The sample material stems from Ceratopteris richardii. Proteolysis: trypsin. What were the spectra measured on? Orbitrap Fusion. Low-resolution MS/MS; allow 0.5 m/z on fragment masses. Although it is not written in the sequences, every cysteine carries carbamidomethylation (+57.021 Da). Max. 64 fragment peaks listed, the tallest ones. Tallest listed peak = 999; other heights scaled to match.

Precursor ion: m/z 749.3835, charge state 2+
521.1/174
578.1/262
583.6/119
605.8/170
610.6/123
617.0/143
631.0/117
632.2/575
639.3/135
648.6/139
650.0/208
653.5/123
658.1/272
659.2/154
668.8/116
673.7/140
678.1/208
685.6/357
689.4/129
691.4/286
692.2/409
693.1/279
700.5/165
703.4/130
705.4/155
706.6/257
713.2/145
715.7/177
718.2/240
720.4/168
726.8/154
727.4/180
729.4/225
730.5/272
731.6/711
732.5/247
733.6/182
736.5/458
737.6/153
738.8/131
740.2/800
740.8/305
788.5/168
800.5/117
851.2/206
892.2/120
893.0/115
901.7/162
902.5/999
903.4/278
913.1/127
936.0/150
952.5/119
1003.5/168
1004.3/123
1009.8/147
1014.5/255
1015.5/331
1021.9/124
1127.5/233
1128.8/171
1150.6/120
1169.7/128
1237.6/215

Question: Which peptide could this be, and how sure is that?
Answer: IFSFTPSSIDDLR
ID confidence: 99%
Lower-ranked matches: none found

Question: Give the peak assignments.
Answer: 578.1 [b5-18], 718.2 [y6], 740.2 [p-18^2+], 902.5 [y8], 903.4 [y8 iso1], 1003.5 [y9], 1150.6 [y10], 1237.6 [y11]

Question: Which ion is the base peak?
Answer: m/z 902.5 is labelled y8, which refers to the last 8 residues (PSSIDDLR), charge 1+.